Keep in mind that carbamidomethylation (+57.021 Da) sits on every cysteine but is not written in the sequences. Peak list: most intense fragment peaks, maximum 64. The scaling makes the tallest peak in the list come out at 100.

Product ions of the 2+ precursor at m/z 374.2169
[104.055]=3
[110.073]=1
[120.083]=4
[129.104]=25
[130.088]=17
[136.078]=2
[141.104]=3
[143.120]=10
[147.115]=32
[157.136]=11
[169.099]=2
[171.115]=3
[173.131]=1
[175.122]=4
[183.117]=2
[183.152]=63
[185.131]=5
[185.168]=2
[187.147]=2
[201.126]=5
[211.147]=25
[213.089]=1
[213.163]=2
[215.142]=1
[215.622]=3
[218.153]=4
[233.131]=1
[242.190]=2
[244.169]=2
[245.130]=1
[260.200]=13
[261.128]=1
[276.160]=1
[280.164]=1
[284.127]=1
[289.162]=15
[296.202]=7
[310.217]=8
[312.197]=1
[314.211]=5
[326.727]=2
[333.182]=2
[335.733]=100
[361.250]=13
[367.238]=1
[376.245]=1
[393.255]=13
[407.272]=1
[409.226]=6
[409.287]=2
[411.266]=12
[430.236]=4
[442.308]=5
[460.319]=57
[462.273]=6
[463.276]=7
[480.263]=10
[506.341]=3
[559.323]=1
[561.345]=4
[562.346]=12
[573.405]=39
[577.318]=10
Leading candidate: GIPASFR
Confidence in the match: medium
Labelled peaks:
m/z 120.083: Imm-F
m/z 143.120: a2
m/z 171.115: b2
m/z 175.122: y1
m/z 289.162: y5 2+
m/z 409.226: y3
m/z 480.263: y4
m/z 577.318: y5

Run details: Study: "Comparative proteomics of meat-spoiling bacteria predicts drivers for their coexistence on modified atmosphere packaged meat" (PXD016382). Experimental condition: material: bacterial cells; medium: meat simulation medium; time: exponential growth phase. Enzymatic digestion was performed using trypsin. Acquisition details: instrument Q Exactive HF-X, fragmentation HCD.